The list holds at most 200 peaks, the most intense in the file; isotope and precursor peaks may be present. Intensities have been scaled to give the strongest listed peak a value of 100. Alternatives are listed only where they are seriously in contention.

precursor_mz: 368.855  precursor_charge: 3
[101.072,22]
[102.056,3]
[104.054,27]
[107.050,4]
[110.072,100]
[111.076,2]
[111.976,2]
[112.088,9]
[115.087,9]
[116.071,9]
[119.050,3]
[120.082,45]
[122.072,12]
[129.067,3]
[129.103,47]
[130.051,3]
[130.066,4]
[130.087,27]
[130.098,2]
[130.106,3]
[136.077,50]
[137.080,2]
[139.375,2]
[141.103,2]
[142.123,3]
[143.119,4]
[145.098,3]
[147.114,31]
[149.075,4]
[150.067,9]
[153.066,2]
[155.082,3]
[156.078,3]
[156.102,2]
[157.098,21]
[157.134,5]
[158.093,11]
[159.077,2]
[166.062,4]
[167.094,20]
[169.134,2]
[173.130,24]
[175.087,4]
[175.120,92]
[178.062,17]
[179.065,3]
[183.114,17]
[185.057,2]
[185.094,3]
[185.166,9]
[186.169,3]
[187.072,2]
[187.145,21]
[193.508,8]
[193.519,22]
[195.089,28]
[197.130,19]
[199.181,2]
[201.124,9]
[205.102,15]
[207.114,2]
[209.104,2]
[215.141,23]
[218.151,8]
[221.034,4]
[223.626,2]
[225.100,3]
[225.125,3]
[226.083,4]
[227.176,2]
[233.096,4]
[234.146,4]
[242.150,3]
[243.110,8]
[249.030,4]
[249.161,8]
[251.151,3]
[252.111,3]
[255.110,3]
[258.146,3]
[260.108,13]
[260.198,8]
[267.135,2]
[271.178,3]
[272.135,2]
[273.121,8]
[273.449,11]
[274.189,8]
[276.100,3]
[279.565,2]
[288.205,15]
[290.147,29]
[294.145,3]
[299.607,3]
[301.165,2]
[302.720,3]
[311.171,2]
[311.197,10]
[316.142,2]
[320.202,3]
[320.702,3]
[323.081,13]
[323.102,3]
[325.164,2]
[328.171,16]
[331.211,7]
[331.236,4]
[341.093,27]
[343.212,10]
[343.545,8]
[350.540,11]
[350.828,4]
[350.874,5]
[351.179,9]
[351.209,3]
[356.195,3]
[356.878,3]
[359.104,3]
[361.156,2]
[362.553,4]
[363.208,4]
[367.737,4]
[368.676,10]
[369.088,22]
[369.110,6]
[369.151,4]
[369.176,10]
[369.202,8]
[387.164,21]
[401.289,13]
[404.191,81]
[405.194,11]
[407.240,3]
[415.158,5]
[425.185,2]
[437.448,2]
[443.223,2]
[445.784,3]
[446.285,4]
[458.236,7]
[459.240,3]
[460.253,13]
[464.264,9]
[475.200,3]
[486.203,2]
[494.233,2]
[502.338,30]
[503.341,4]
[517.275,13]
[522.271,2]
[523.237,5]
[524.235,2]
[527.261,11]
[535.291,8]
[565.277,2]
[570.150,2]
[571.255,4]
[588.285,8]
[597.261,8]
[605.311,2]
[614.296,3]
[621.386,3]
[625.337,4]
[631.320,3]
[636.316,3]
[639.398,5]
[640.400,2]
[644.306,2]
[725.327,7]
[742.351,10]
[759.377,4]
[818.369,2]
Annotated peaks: Imm-Q (101.072) | Imm-M (104.054) | Imm-R-NH3 (112.088) | y1-NH3 (158.093) | y1 (175.120) | a2 (187.145) | b2-H2O (197.130) | b2 (215.141) | y2-H2O (272.135) | y2-NH3 (273.121) | y2 (290.147) | b3-H2O (328.171) | int(QNL) (356.195) | int(TMQ) (361.156) | y3-NH3 (387.164) | y3 (404.191) | y3 isotope (405.194) | int(TMQN) (475.200) | y4 (517.275) | b5-NH3 (571.255) | b5 (588.285) | y5-NH3 (614.296) | y5 (631.320) | y6-NH3 (742.351) | y6 (759.377)
Proposed peptide: ITMQNLNDR
How sure: weak, 50%
Lower-ranked matches: LTMQNLNDR, weak, 50%
Leucine and isoleucine cannot be told apart here.
Neutral mass: 1103.543 Da
Apparently also in the isolation window: GHGVLHTLIR (3+), giving b2 (195.089) | b3 (252.111) | y2 (288.205) | b4 (351.179) | y3 (401.289) | b5 (464.264) | y4 (502.338) | y5 (639.398)

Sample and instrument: The sample was obtained from Homo sapiens. Sample conditions: material: saliva; clinical group: healthy; fraction: 5. Digest: trypsin. Spectra were acquired by HCD fragmentation.